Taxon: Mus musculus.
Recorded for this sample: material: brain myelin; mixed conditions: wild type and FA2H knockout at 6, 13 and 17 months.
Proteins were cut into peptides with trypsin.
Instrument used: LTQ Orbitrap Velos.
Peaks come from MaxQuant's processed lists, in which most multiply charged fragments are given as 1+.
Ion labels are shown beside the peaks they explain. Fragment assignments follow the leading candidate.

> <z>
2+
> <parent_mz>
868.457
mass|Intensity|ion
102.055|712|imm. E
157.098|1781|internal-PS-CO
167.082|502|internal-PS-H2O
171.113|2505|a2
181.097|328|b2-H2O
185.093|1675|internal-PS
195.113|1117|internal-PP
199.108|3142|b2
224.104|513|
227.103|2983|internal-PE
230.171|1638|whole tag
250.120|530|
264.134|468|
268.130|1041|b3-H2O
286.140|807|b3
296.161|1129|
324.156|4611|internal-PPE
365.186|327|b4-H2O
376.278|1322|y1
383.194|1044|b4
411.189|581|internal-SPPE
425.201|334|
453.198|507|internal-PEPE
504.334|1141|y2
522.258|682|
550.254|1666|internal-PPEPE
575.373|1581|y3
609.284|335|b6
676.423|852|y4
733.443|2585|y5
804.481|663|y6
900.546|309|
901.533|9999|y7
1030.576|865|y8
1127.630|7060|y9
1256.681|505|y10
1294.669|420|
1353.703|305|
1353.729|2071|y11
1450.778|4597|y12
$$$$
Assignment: TPSPPEPEPAGTAQK(+229.16), 0.99
Elemental formula: C73[13C]4H123N18[15N]O26 | Share of listed intensity explained: 93% | Bonds covered: 13 of 14 | Neutral mass: 1734.899 Da | Residues whose order the peaks leave open: T1-P2